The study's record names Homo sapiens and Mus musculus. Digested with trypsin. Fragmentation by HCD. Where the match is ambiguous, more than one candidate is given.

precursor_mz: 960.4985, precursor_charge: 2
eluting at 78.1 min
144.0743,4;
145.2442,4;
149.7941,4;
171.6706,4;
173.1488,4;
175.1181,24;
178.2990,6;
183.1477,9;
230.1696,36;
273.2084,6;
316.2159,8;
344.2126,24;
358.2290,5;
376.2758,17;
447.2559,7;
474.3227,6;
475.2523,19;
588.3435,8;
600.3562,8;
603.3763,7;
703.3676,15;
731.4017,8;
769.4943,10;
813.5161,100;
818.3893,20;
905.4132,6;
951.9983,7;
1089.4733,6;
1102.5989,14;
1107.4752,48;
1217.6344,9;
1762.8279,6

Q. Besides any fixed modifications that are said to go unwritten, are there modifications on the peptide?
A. Yes: a TMT 6/10/11-plex tag on the N-terminus.

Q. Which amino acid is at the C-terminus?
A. The residue is arginine (R).

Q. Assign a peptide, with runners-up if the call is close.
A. [+229.1629]-NMLDDSSDPILTTIR [near certain, 99%]

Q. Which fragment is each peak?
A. 813.52 = y7; 1107.48 = b8; 230.17 = whole tag; 344.21 = b1; 175.12 = y1; 818.39 = b5; 475.25 = b2; 703.37 = b4; 1102.60 = y10; 1217.63 = y11; 588.34 = b3; 316.22 = a1; 603.38 = y5; 952.00 = p-NH3++; 447.26 = a2; 905.41 = b6; 1089.47 = b8-H2O

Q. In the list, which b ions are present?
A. b1, b2, b3, b4, b5, b6 and b8.

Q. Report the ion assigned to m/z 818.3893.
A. You are looking at b5 at m/z 818.3893, which corresponds to the first 5 residues (NMLDD), charge 1+.

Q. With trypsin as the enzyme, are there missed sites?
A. No missed cleavages.

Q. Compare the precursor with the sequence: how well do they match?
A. Compared with the calculated m/z (960.5009), the error amounts to -2.5 ppm.